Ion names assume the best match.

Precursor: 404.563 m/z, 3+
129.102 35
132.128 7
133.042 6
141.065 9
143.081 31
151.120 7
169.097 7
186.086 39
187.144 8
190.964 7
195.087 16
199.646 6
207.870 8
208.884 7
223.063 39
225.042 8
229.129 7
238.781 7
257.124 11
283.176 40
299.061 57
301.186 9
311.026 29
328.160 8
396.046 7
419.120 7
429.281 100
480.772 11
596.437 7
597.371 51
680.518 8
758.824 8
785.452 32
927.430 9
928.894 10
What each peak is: y4 = 429.281 | y6 = 597.371 | y8 = 785.452 | b2 = 143.081 | b4 = 257.124 | b5 = 328.160 | y1-H2O = 129.102 | a4 = 229.129 | AGG internal = 186.086 | PGK internal = 283.176
What it could be:
1. AAGGAVSTPAPGKK 90%
Modified residues: none
Molecular formula: C52H90N16O17
Theoretical neutral mass: 1210.6670 Da
Bonds covered: 6 of 13
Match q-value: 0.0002
Taxon: Mus musculus
Precursor neutral mass: 1210.667 Da
Order taken from the database: S7-T8, P9-A10, P11-K14

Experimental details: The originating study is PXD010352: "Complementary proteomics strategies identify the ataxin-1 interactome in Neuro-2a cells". The sample analysed here came from Mus musculus. The sample: strain: Neuro-2a; material: cell lysate pulldown; genotype: GFP-ataxin-1[85Q] expression; treatment: arsenite; dose: 300 uM; time: 1 h arsenite after 24 h transfection; extract: GFP-trap pulldown. Digestion protease: trypsin. The measurements were made on Q Exactive.